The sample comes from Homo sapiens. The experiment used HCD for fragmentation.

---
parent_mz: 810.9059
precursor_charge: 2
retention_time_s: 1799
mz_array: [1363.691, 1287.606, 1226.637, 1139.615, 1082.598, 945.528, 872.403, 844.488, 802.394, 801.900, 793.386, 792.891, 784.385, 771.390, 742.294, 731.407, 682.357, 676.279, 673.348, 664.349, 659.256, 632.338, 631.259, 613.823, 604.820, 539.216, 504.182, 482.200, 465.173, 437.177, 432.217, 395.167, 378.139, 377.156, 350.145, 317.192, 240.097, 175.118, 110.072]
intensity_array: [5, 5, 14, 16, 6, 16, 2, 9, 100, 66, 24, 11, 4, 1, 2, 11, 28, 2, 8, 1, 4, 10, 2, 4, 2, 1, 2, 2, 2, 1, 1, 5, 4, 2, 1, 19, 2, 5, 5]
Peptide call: QEHSGHTIVSLDAAR, probability 99%
Mods: none | Calculated monoisotopic mass: 1619.8016 Da | Precursor mass error: -2.7 ppm | Protein match: Tripartite motif-containing protein 16 (TRIM16, O95361) | Protein's organism: Homo sapiens | Measured neutral mass: 1619.797 Da | Residues the ladder does not order: Q1-E2, S10-L11
Marked peaks:
ion	m/z
y1	175.118
y3	317.192
y4	432.217
y6	632.338
y7	731.407
y8	844.488
y9	945.528
y10	1082.598
y11	1139.615
y12	1226.637
y12^2	613.823
y13	1363.691
y13^2	682.357
b3	395.167
b4	482.200
b5	539.216
b6	676.279
y12-18^2	604.820
y13-18^2	673.348
b2-18	240.097
b3-18	377.156
b3-17	378.139
b4-17	465.173
b6-17	659.256
b8-18	872.403
b12-17	1287.606
parent-18^2	801.900
parent-17^2	802.394
immonium H	110.072